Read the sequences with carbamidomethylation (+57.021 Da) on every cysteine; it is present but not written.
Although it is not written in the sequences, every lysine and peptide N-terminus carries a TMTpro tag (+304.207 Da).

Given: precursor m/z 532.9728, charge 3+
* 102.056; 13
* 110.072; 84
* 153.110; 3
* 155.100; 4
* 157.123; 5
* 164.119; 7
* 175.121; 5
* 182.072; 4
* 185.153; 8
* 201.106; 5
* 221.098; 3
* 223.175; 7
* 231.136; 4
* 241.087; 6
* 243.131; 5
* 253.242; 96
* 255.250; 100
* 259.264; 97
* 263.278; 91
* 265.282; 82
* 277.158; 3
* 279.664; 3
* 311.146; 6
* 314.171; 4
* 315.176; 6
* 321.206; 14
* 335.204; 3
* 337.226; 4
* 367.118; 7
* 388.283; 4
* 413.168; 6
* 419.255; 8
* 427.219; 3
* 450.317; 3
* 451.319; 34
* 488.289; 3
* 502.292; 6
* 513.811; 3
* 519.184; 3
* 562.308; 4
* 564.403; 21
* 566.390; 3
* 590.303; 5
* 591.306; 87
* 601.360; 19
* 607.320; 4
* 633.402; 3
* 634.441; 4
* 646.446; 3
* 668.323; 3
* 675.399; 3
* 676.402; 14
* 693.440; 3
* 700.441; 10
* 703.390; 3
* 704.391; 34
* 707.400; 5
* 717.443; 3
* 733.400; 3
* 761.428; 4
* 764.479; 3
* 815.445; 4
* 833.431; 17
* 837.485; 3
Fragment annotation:
102.06  imm. E
314.17  int EAL
419.26  b1
451.32  y1
564.40  y2
591.31  b3
704.39  b4
764.48  y4
833.43  b5
First choice: NGDLEEALK [0.99]
PTMs: only the fixed ones | Calculated mass: 1595.9016 Da | Protein's organism: Cricetulus griseus

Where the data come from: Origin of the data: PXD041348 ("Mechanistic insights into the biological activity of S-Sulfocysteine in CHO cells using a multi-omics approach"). Species sampled: Cricetulus griseus. Sample details: run type: fraction series; strain: CHO-K1 GS; material: cells; extract: tryptic peptides, high pH reversed-phase fraction; fraction: fraction 1. For digestion, trypsin was used. Acquisition instrument: timsTOF Pro.